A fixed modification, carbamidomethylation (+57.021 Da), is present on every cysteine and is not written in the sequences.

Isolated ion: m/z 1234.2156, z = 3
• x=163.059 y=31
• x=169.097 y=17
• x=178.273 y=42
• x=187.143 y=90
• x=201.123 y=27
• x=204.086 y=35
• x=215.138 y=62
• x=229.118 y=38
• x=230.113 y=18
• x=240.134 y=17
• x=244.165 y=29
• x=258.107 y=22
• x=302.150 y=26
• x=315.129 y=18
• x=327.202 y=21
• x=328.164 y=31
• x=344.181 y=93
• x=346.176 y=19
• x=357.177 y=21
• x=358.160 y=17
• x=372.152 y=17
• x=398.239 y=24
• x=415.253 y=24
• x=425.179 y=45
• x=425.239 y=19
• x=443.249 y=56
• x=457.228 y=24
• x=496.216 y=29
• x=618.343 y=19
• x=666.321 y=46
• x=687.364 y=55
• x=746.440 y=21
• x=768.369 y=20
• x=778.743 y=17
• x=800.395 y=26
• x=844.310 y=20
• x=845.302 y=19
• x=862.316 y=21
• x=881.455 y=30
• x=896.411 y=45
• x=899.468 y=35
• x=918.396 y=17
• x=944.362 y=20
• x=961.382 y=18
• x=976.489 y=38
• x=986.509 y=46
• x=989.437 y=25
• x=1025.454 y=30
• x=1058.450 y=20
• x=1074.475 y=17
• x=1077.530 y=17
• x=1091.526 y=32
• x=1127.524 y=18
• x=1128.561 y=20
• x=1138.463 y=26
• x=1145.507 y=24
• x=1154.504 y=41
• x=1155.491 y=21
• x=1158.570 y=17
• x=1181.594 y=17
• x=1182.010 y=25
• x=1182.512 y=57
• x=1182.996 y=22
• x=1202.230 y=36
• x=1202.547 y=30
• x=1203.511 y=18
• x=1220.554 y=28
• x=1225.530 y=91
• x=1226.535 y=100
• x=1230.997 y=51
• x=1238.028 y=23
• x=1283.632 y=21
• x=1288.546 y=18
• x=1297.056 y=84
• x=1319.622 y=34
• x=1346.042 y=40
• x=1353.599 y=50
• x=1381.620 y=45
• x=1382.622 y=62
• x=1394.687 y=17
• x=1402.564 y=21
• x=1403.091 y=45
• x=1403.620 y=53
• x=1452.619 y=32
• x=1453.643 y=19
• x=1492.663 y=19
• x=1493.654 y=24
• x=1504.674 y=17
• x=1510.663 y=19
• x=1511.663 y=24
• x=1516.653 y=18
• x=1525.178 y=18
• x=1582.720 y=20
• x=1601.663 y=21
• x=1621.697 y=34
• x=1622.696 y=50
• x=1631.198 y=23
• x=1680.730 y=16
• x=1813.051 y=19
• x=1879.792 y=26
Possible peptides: unassigned
Observed mass: 3699.625 Da

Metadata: The study covers Saccharomyces cerevisiae and Homo sapiens. Sample conditions: extract: phosphopeptides (Fe(III)-IMAC enrichment). The mass spectrometer used for acquisition was Orbitrap Fusion Lumos.